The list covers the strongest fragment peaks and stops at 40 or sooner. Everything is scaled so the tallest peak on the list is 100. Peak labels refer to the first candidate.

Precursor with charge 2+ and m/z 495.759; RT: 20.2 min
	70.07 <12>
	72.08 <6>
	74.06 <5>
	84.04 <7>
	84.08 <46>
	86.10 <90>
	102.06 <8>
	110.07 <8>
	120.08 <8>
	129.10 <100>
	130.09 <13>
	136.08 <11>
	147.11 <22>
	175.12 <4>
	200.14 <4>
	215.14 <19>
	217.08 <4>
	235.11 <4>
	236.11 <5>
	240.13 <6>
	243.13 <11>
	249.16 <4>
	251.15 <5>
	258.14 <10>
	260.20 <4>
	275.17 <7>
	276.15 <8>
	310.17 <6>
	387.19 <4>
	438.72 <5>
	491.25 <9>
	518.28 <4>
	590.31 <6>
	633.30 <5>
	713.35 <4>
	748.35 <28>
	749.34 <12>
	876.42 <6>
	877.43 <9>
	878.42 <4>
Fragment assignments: 147.11 y(1), 275.17 y(3), 491.25 y(5), 590.31 y(6), 877.43 y(9), 243.13 b(2), 129.10 y(1)-H2O, 130.09 y(1)-NH3, 200.14 y(2)-H2O, 258.14 y(3)-NH3, 387.19 y(4)-NH3, 215.14 a(2), 72.08 imm. V, 84.04 imm. E-H2O, 84.08 imm. K-NH3, 86.10 imm. L/I, 102.06 imm. E
Candidates, best first: {"IESAVSEGAK": 0.99}
PTMs: none | Formula: C41H71N11O17 | Calculated mass: 989.5029 Da | Source protein: protein kinase C (MEDL_14788, A0A8S3QU17) | Order not shown by the fragments: S3-A4, S6-E7, G8-A9

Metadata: This one is from Mytilus edulis. Cleavage enzyme: trypsin. Acquisition instrument: Q Exactive.